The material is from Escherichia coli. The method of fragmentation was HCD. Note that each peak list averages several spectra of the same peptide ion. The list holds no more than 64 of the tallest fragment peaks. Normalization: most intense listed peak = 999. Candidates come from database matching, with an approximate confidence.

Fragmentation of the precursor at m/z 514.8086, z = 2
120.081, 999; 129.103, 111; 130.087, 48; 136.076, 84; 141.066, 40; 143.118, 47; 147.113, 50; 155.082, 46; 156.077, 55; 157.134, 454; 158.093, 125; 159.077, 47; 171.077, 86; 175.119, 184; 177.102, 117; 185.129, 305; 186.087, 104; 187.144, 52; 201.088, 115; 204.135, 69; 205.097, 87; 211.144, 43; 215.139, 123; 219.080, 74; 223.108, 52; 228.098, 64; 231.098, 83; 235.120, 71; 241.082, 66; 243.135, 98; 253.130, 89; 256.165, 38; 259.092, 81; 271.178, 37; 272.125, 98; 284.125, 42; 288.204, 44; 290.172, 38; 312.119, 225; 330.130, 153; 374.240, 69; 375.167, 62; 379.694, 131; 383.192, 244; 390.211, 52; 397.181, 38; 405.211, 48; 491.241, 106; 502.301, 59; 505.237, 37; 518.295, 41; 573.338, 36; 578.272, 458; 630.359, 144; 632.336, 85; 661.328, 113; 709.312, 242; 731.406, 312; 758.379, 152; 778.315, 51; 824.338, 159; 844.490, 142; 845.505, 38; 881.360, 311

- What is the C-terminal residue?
  K, that is, lysine.

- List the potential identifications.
  AIITGAGAGIGK (very strong)

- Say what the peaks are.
  y1-H2O (129.103); y1-NH3 (130.087); y1 (147.113); a2 (157.134); b2 (185.129); internal-GAG (186.087); y2 (204.135); y4 (374.240); y6 (502.301); y7 (573.338); y8 (630.359); y9 (731.406); y10 (844.490); y10 M+1 (845.505)

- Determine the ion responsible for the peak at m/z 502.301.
  It is y6 at m/z 502.301: the last 6 residues (GAGIGK), charge 1+.

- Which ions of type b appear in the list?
  b2.